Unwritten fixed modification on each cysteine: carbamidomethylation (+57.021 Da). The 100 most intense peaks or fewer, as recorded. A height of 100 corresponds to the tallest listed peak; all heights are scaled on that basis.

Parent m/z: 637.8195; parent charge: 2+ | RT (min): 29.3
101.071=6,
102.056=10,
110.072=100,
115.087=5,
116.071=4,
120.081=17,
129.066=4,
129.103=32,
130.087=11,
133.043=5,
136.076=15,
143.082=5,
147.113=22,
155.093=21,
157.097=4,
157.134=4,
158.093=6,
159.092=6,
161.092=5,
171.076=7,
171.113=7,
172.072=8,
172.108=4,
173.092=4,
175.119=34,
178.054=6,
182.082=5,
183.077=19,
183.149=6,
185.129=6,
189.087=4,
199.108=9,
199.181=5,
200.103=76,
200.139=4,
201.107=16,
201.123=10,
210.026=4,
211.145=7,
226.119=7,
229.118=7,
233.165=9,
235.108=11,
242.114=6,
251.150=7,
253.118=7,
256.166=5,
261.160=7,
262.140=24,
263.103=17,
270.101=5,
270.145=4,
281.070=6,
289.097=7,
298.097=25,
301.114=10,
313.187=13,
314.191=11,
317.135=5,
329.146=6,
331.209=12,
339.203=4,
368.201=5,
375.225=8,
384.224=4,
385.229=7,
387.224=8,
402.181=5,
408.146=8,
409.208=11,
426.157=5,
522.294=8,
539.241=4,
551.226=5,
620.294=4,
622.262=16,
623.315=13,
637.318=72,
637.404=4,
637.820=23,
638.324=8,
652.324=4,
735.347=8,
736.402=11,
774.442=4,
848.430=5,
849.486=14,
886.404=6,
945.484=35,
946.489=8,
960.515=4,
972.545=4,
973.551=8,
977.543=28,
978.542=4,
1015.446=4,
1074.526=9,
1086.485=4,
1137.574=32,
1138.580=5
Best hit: HCQLIYEGVR 0.99
Modifications: only the fixed ones
Elemental formula: C55H87N17O16S
Calculated mass: 1273.6237 Da
Precursor error: +0.6 ppm
Matched intensity: 34%
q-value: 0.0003
Measured neutral mass: 1273.624 Da
Order not shown by the fragments: Y6-E7, G8-V9
Peaks accounted for: 101.071 = immonium Q | 102.056 = immonium E | 110.072 = immonium H | 133.043 = immonium C(cam) | 136.076 = immonium Y | 158.093 = y1-NH3 | 175.119 = y1 | 270.101 = a2 | 298.097 = b2 | 331.209 = y3 | 402.181 = internal-CQL | 408.146 = b3-H2O | 426.157 = b3 | 539.241 = b4 | 623.315 = y5 | 637.820 = prec^2+ | 638.324 = prec^2+ isotope | 652.324 = b5 | 736.402 = y6 | 849.486 = y7 | 960.515 = y8-NH3 | 977.543 = y8 | 978.542 = y8 isotope | 1137.574 = y9 | 1138.580 = y9 isotope

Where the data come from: Source organism: Macrostomum lignano. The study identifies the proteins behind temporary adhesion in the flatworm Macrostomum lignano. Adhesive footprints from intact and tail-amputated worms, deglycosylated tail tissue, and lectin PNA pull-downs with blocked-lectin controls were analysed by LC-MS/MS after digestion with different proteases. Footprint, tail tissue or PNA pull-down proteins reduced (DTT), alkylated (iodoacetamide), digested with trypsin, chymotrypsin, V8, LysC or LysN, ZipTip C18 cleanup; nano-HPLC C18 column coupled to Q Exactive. Sample conditions: strain: DV1; material: tail tissue; extract: deglycosylated. The proteins were cleaved with trypsin. Acquisition details: instrument Q Exactive, fragmentation HCD.